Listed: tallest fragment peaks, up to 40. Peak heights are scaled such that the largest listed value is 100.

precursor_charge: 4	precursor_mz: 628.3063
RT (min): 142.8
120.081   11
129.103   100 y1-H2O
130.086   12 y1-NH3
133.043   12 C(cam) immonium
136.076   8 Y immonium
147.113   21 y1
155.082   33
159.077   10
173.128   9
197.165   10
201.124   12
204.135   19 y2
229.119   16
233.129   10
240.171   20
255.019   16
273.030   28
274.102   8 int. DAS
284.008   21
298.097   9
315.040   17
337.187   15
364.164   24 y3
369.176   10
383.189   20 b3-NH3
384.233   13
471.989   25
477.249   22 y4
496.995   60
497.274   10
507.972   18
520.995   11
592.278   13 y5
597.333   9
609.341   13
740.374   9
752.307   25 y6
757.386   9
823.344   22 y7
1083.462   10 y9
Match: [Carbamyl]-KLDASILEDRDKPYAC[Carbamidomethyl]DIC[Carbamidomethyl]GK [90%]
Chemical formula: C105H172N30O37S2; Calculated monoisotopic mass: 2509.1941 Da; Intensity explained: 43%; Observed mass: 2509.196 Da; Residues whose order the peaks leave open: K1-K12, P13-Y14

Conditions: The sample is from Homo sapiens. HEK293T cell lysate digested and fractionated offline into 12 fractions; each fraction analysed by LC-MS/MS on a Q Exactive in duplicate (A/B). Experimental condition: strain: HEK293T; material: cells; method: Q Exactive, data-dependent MS/MS. The proteins underwent trypsin digestion. Fragmentation | HCD.